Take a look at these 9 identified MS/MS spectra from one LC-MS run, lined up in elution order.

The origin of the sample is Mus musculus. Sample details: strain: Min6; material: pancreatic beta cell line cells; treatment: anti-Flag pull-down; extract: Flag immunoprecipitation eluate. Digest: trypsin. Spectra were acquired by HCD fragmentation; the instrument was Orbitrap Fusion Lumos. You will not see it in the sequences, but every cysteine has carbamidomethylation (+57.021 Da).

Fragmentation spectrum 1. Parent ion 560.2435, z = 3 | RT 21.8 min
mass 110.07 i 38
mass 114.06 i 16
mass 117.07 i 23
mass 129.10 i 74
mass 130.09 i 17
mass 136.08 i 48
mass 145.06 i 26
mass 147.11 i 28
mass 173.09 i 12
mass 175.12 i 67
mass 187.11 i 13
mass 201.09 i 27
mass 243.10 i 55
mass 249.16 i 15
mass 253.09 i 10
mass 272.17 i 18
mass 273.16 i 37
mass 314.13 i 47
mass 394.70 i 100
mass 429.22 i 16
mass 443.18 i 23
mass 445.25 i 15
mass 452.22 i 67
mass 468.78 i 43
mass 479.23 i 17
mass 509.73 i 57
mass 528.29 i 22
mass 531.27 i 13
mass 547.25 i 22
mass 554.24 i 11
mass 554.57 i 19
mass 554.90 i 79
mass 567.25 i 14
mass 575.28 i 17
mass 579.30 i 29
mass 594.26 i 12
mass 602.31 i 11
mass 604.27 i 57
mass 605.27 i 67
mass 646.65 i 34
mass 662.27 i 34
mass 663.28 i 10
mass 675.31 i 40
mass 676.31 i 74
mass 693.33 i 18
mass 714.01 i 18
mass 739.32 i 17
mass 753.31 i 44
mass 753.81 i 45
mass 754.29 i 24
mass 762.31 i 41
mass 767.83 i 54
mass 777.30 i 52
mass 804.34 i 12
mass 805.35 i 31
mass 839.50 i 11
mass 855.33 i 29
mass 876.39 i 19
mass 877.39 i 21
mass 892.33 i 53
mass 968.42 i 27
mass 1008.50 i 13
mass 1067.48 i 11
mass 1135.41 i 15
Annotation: 147.11 is y(1); 479.23 is y(4); 594.26 is y(5); 754.29 is y(6); 855.33 is y(7); 968.42 is y(8); 1067.48 is y(9); 739.32 is y(13)++; 767.83 is y(14)++; 145.06 is b(2); 129.10 is y(1)-H2O; 130.09 is y(1)-NH3; 117.07 is a(2); 554.24 is prec-H2O+++; 554.57 is prec-NH3+++; 110.07 is immonium H
Possible peptides:
* GSGGSEHVLTCDTACK (confidence 99%)
Formula: C65H107N21O27S2; Calculated mass: 1677.7087 Da; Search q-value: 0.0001; Protein match: Transmembrane protein 214 (Tmem214, Q8BM55); Organism: Mus musculus; Order not fixed by the main ion series: G1-S2, G4-H7, T13-C15
Probable second peptide in the scan: RCVMDDDNEVRDR/3 at m/z 560.58, with 175.12 is y(1); 547.25 is b(4); 777.30 is b(6); 892.33 is b(7); 1135.41 is b(9)

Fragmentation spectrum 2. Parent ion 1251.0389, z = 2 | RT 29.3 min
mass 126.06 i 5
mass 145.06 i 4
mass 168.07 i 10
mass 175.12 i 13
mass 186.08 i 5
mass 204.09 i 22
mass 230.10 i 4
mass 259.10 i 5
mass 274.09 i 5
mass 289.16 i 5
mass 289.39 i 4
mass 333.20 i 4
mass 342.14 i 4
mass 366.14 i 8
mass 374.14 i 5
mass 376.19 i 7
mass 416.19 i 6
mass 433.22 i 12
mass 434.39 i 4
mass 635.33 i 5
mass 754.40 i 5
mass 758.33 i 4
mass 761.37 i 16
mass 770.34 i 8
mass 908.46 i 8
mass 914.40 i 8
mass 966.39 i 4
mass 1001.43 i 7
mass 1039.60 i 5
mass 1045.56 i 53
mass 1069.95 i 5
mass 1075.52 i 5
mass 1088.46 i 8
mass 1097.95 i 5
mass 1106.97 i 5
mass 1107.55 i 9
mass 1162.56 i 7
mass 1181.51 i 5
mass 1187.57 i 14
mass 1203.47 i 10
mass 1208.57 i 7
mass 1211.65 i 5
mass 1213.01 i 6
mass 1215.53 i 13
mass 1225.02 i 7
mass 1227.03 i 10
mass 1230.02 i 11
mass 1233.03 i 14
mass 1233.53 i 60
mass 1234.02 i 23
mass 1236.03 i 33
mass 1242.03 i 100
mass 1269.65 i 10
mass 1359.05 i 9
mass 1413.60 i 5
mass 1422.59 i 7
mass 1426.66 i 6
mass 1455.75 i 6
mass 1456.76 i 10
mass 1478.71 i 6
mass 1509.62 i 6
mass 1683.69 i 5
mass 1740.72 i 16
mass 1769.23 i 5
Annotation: 175.12 is y(1); 289.16 is y(3); 376.19 is y(4); 433.22 is y(5); 770.34 is y(8); 914.40 is y(10); 1001.43 is y(11); 1088.46 is y(12); 1422.59 is y(16); 1509.62 is y(17); 1683.69 is y(19); 1740.72 is y(20); 1215.53 is y(28)++; 761.37 is b(9); 1413.60 is b(17); 1106.97 is b(26)++; 416.19 is y(5)-NH3; 1233.53 is b(16)-NH3; 1097.95 is b(26)-H2O++; 1242.03 is prec-H2O++; 145.06 is internal GS; 259.10 is internal GGSG
Possible peptides:
* AAFGGSGGRGSSSGGGYSSGSSSYGSGGR (confidence 90%)
Formula: C99H149N35O42; Calculated mass: 2500.0599 Da; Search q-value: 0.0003; Protein match: Keratin, type II cytoskeletal 2 epidermal (KRT2, P35908); Organism: Homo sapiens; Order not fixed by the main ion series: A2-R9, G14-Y17, G20-S21, S22-Y24

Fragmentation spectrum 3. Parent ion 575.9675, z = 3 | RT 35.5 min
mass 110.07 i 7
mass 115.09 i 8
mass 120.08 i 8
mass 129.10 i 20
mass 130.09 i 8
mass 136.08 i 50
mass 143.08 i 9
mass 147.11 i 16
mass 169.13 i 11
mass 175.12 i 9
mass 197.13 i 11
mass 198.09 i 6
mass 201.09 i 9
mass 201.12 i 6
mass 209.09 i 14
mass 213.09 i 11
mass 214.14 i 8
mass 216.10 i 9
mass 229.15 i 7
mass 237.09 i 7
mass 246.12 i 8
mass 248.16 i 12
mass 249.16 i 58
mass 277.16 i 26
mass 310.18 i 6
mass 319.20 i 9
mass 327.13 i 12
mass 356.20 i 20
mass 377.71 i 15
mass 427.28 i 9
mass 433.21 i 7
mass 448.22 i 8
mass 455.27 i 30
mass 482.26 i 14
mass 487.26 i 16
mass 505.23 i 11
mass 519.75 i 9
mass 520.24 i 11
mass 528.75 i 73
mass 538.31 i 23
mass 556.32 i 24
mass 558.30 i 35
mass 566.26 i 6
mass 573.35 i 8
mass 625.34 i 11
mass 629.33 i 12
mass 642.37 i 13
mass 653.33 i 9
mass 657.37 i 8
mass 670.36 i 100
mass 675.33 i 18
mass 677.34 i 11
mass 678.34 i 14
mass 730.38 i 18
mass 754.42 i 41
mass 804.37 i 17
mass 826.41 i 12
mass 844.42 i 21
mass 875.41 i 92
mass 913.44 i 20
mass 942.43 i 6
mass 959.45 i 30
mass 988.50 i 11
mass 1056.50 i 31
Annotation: 175.12 is y(1); 487.26 is y(5); 558.30 is y(6); 657.37 is y(7); 754.42 is y(8); 377.71 is y(8)++; 143.08 is b(2); 115.09 is a(2)
Possible peptides:
* AAAGSAAVSGAGTPVAGPTGR (confidence 90%)
Formula: C71H120N24O26; Calculated mass: 1724.8806 Da; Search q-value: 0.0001; Protein match: SNARE-associated protein Snapin (Snapin, Q9Z266); Organism: Mus musculus; Order not fixed by the main ion series: A3-T13, G17-G20

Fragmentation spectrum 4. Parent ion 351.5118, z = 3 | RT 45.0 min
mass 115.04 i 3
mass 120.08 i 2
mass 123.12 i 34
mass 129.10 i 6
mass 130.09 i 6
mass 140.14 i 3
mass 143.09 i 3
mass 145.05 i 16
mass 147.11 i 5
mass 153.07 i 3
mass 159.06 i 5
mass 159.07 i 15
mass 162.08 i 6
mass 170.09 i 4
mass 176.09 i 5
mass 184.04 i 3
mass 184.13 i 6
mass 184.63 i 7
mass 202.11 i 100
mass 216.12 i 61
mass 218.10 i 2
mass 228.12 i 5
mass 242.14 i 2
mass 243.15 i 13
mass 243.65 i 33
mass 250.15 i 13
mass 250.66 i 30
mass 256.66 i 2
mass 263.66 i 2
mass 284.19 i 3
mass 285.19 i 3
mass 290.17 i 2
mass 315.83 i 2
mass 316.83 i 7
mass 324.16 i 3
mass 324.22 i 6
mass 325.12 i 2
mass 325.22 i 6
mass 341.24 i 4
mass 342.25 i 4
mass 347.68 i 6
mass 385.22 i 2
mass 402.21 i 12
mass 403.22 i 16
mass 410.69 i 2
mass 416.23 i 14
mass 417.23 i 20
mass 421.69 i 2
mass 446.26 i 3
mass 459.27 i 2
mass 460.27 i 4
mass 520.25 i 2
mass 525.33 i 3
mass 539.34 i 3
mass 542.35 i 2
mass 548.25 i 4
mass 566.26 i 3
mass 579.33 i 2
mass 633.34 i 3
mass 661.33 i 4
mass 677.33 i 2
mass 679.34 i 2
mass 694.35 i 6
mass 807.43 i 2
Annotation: 147.11 is y(1); 579.33 is y(4); 290.17 is y(4)++; 694.35 is y(5); 347.68 is y(5)++; 807.43 is y(6); 129.10 is y(1)-H2O; 130.09 is y(1)-NH3; 677.33 is y(5)-NH3; 218.10 is a(2); 120.08 is immonium F
Possible peptides:
* NMLDRFEK (confidence 90%)
Formula: C45H73N13O14S; Calculated mass: 1051.5121 Da; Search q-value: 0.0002; Protein match: KxDL motif-containing protein 1 (Kxd1, Q80XH1); Organism: Mus musculus; Order not fixed by the main ion series: N1-M2, R5-E7

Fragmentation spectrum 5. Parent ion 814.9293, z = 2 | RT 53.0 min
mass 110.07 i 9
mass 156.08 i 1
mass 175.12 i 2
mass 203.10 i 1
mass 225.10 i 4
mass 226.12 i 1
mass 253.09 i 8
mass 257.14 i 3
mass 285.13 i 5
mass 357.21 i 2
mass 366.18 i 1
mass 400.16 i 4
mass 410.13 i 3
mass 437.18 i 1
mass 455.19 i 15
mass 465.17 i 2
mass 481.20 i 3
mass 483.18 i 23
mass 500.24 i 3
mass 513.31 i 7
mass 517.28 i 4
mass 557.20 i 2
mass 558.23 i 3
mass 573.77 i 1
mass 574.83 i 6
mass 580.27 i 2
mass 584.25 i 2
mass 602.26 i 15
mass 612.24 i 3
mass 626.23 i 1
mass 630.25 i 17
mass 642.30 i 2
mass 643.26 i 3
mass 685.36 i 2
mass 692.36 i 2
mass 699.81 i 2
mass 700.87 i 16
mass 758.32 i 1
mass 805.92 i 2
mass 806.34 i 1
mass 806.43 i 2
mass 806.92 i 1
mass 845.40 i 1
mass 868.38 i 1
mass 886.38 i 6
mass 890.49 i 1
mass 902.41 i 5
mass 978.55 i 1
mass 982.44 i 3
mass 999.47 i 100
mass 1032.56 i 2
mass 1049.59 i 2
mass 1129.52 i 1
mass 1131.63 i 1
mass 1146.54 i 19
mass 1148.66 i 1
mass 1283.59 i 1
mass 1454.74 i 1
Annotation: 175.12 is y(1); 978.55 is y(9); 1049.59 is y(10); 1148.66 is y(11); 574.83 is y(11)++; 700.87 is y(13)++; 366.18 is b(3); 481.20 is b(4); 580.27 is b(5); 1454.74 is b(14); 890.49 is y(8)-NH3; 1032.56 is y(10)-NH3; 1131.63 is y(11)-NH3; 692.36 is y(13)-NH3++; 805.92 is prec-H2O++; 110.07 is immonium H; 806.43 is prec-H2O++ isotope
Possible peptides:
* LDHDVAAAVSGVYRR (confidence 90%)
Formula: C70H113N23O22; Calculated mass: 1627.8431 Da; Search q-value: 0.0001; Protein match: Biogenesis of lysosome-related organelles complex 1 subunit 3 (Bloc1s3, Q5U5M8); Organism: Mus musculus; Order not fixed by the main ion series: L1-D2, A7-R14
Probable second peptide in the scan: TEDHFPGCGDRPQL/2 at m/z 814.86, with 357.21 is y(3); 483.18 is b(4); 513.31 is y(4); 630.25 is b(5); 685.36 is y(6); 845.40 is y(7); 902.41 is y(8); 999.47 is y(9); 1146.54 is y(10); 1283.59 is y(11)

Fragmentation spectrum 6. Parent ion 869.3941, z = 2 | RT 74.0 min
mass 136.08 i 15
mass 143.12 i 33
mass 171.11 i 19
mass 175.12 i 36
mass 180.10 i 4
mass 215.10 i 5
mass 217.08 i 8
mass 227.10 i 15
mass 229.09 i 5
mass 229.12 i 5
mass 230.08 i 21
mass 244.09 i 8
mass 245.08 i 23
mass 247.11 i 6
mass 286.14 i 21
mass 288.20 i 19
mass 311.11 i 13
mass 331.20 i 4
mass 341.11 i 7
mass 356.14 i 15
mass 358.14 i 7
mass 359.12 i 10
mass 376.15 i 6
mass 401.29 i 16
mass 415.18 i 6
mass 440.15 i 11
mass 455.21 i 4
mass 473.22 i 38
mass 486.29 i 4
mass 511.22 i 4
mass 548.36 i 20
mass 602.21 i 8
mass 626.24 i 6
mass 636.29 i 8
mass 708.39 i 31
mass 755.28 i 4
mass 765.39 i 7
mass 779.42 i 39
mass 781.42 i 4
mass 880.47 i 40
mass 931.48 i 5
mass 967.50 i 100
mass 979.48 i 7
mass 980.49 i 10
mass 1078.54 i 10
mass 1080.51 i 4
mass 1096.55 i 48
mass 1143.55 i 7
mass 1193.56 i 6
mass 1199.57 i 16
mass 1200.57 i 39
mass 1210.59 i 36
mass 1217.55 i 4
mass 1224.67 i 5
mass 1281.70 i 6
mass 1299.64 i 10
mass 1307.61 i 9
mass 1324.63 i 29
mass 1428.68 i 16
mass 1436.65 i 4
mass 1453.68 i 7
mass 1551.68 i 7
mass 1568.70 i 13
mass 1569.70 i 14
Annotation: 175.12 is y(1); 765.39 is y(6); 979.48 is y(8); 1199.57 is y(10); 311.11 is b(2); 440.15 is b(3); 247.11 is b(2)-CH4SO; 376.15 is b(3)-CH4SO; 136.08 is immonium Y
Possible peptides:
* YM(+15.99)EVGYVDNTEFVR (confidence 90%)
Formula: C77H112N18O26S; Calculated mass: 1736.7716 Da; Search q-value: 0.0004; Order not fixed by the main ion series: Y1-M2, G5-Y6, V7-D8, N9-V13
Probable second peptide in the scan: AVDENNESTACFLIR/2 at m/z 869.91, with 171.11 is b(2); 286.14 is b(3); 288.20 is y(2); 401.29 is y(3); 415.18 is b(4); 548.36 is y(4); 708.39 is y(5); 779.42 is y(6); 880.47 is y(7); 967.50 is y(8); 1096.55 is y(9); 1210.59 is y(10); 1324.63 is y(11); 1453.68 is y(12); 1568.70 is y(13)

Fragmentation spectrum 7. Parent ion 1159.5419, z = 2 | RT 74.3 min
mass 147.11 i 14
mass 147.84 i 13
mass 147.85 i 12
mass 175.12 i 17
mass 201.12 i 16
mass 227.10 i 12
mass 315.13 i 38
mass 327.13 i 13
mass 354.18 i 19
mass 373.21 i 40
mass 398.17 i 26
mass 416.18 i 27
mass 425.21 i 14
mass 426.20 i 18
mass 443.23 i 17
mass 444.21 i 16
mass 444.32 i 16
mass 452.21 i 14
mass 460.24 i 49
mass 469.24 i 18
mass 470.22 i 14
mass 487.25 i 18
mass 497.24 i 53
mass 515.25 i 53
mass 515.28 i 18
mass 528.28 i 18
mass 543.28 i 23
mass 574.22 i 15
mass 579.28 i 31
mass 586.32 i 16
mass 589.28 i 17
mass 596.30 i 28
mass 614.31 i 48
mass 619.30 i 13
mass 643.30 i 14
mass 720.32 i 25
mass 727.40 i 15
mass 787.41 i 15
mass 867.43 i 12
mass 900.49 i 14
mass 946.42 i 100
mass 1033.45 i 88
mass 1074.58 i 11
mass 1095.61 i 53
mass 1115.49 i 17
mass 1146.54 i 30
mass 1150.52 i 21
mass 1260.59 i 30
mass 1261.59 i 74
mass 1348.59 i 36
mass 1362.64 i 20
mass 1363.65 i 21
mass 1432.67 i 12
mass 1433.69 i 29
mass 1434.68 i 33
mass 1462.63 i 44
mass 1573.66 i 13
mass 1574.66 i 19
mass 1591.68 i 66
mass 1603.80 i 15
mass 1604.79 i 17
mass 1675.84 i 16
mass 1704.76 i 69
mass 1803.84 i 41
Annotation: 147.11 is y(1); 373.21 is y(3); 460.24 is y(4); 589.28 is y(5); 720.32 is y(6); 946.42 is y(8); 1033.45 is y(9); 1146.54 is y(10); 1348.59 is y(12); 1462.63 is y(13); 1591.68 is y(14); 1704.76 is y(15); 1803.84 is y(16); 315.13 is b(4); 416.18 is b(5); 515.25 is b(6); 614.31 is b(7); 727.40 is b(8); 1573.66 is y(14)-H2O; 1574.66 is y(14)-NH3; 398.17 is b(5)-H2O; 497.24 is b(6)-H2O; 596.30 is b(7)-H2O; 487.25 is a(6); 586.32 is a(7); 201.12 is internal TV; 227.10 is internal PE; 444.21 is internal IENS; 574.22 is internal PEMES
Possible peptides:
* AAGDTVVIENSDISPEMESPEK (confidence 99%)
Formula: C96H156N24O40S; Calculated mass: 2317.0631 Da; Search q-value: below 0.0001; Protein match: Kinectin (Ktn1, Q61595); Organism: Mus musculus; Order not fixed by the main ion series: A1-D4, S11-D12, P15-E16, P20-E21
Probable second peptide in the scan: AAAASAAEAGIATPGTEDSDDALLK/2 at m/z 1158.56, with 443.23 is b(6); 444.32 is y(4); 643.30 is b(8); 1260.59 is y(12); 1432.67 is y(14)

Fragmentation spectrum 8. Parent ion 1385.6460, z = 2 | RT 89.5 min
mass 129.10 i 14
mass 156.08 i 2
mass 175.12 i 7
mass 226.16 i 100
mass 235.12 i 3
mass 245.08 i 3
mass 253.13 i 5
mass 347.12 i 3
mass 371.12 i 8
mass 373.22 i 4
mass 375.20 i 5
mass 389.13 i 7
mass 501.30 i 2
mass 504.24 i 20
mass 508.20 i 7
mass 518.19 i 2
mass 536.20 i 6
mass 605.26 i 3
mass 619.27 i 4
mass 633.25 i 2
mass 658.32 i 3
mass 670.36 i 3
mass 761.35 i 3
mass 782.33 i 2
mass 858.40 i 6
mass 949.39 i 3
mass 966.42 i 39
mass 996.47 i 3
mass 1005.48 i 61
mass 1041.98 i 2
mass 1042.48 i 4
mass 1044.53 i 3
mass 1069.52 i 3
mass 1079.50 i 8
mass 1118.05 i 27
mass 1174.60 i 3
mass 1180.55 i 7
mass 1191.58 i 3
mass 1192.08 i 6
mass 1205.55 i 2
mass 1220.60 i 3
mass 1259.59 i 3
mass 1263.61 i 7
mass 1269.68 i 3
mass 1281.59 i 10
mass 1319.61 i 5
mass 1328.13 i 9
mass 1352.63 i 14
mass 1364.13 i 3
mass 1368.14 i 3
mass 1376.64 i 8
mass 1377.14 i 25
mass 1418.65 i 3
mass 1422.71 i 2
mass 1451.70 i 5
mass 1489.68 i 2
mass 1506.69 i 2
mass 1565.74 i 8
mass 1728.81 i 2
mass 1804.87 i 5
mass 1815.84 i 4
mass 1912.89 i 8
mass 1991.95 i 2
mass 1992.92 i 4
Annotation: 175.12 is y(1); 375.20 is y(3); 504.24 is y(4); 619.27 is y(5); 782.33 is y(6); 966.42 is y(8); 1079.50 is y(9); 1180.55 is y(10); 1281.59 is y(11); 1352.63 is y(12); 1451.70 is y(13); 1565.74 is y(14); 1728.81 is y(15); 1815.84 is y(16); 1912.89 is y(17); 1005.48 is y(18)++; 1069.52 is y(19)++; 1118.05 is y(20)++; 1191.58 is y(21)++; 1263.61 is y(23)++; 1328.13 is y(24)++; 245.08 is b(2); 389.13 is b(4); 536.20 is b(5); 633.25 is b(6); 761.35 is b(7); 858.40 is b(8); 1042.48 is b(10); 1205.55 is b(11); 1418.65 is b(13); 1489.68 is b(14); 1804.87 is b(17); 949.39 is y(8)-NH3; 1991.95 is y(18)-H2O; 1992.92 is y(18)-NH3; 996.47 is y(18)-H2O++; 371.12 is b(4)-H2O; 518.19 is b(5)-H2O; 508.20 is a(5); 605.26 is a(6); 1376.64 is prec-H2O++; 1377.14 is prec-NH3++; 226.16 is internal PK; 373.22 is internal FPK; 658.32 is internal PPSYNV; 670.36 is internal PKPPSY; 1192.08 is y(21)++ isotope
Possible peptides:
* DESGFPKPPSYNVATTLPSYDEAER (confidence 99%)
Formula: C122H180N30O44; Calculated mass: 2769.2770 Da; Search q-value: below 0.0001; Protein match: NEDD4 family-interacting protein 1 (Ndfip1, Q8R0W6); Organism: Mus musculus; Order not fixed by the main ion series: S3-G4, P18-S19, A23-E24

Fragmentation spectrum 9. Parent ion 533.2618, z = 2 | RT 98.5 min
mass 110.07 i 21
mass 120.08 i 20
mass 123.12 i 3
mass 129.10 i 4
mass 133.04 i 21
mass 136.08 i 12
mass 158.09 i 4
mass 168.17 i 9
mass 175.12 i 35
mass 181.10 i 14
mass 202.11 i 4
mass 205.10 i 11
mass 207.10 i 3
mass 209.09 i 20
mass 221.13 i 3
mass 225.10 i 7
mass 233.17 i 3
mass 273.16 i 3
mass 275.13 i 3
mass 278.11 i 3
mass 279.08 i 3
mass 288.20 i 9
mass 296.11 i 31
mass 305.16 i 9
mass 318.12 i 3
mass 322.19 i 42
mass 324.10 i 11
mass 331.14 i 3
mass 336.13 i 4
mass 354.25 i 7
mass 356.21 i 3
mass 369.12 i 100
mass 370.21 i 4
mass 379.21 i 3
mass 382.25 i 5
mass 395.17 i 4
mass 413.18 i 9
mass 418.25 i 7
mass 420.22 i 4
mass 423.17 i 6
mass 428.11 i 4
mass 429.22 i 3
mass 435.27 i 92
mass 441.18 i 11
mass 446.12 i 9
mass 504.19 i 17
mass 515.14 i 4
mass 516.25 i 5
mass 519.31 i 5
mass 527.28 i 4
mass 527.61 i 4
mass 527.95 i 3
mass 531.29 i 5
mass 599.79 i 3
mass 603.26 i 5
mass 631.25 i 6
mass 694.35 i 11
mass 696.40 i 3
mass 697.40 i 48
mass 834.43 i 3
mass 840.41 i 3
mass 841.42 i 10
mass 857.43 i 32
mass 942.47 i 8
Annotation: 175.12 is y(1); 322.19 is y(2); 435.27 is y(3); 697.40 is y(5); 857.43 is y(6); 429.22 is y(6)++; 209.09 is b(2); 369.12 is b(3); 631.25 is b(5); 158.09 is y(1)-NH3; 305.16 is y(2)-NH3; 418.25 is y(3)-NH3; 840.41 is y(6)-NH3; 181.10 is a(2); 603.26 is a(5); 296.11 is internal CY-CO; 324.10 is internal CY; 423.17 is internal CYV; 120.08 is immonium F; 133.04 is immonium C(cam); 136.08 is immonium Y
Possible peptides:
* (-17.03)-QPCYVLFR (confidence 99%)
Formula: C50H72N12O12S; Calculated mass: 1064.5113 Da; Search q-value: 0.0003; Protein match: Twinfilin-1 (Twf1, Q91YR1); Organism: Mus musculus; Order not fixed by the main ion series: Q1-P2, Y4-V5